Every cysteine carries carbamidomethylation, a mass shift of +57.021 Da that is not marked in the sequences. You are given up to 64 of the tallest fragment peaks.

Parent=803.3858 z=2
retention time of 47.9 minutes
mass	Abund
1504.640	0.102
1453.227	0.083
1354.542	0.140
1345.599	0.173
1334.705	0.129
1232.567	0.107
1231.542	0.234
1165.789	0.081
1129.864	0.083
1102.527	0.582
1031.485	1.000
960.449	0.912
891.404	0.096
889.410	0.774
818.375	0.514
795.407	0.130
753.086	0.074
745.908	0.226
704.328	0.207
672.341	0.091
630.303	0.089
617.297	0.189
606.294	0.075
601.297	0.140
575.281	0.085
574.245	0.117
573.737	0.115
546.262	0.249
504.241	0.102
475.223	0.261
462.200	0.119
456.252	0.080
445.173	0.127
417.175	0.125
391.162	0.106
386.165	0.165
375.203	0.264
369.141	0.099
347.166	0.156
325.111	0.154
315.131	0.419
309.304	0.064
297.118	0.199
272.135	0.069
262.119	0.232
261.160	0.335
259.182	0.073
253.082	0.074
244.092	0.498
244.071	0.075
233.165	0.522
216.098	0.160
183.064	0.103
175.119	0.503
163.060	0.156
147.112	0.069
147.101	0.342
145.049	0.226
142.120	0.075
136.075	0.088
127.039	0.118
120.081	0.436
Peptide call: LFNEAAAANSAAGAGDR
Conf.: near certain, 99%
PTMs: none
Molecular formula: C66H104N22O25
Error: +1.7 ppm
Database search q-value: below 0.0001
Protein's organism: Chlamydomonas reinhardtii
Residues the ladder does not order: L1-F2, G13-A14, G15-D16
What each peak is: 120.08 (imm. F); 175.12 (y1); 216.10 (internal NE-CO); 233.17 (a2); 244.09 (internal NE); 261.16 (b2); 262.12 (internal FN); 272.14 (y2-H2O); 297.12 (internal NEA-H2O); 315.13 (internal NEA); 347.17 (y3); 375.20 (b3); 386.17 (internal NEAA); 391.16 (internal FNE); 462.20 (internal FNEA); 475.22 (y5); 504.24 (b4); 546.26 (y6); 575.28 (b5); 617.30 (y7); 704.33 (y8); 818.38 (y9); 889.41 (y10); 960.45 (y11); 1031.49 (y12); 1102.53 (y13); 1345.60 (y15)

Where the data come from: The specimen is from Chlamydomonas reinhardtii. Proteolysis was carried out with trypsin. The instrument was Q Exactive HF, and the fragmentation method was HCD.